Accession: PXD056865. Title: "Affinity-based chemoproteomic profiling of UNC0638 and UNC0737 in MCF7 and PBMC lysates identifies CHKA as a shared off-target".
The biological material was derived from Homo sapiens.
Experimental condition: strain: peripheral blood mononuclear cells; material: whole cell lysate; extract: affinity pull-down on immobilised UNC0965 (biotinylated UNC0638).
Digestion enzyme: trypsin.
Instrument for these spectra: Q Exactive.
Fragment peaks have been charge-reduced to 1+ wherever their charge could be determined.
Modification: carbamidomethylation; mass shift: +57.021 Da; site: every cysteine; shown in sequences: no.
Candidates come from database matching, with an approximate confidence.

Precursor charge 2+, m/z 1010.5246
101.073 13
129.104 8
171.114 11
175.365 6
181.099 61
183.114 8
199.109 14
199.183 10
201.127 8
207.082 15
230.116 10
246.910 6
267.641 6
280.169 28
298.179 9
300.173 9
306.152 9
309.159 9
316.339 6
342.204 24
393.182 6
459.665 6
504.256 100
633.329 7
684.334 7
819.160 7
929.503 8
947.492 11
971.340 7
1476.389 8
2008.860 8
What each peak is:
mz,ion
207.08,y(2)+ +GM
306.15,y(3)+ +V
504.26,y(5)+ +PT
342.20,b(3)+ +LLD
633.33,b(6)+ +FGS
947.49,b(9)+ +LSN
199.18,a(2)+
280.17,int PTV-H2O
298.18,int PTV
101.07,immonium Q
Best candidate: LLDFGSLSNLQVTQPTVGM (prob. 90%)
Modified residues: none; Bond coverage: 6 of 18; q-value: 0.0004; Specificity: one end was not made by the enzyme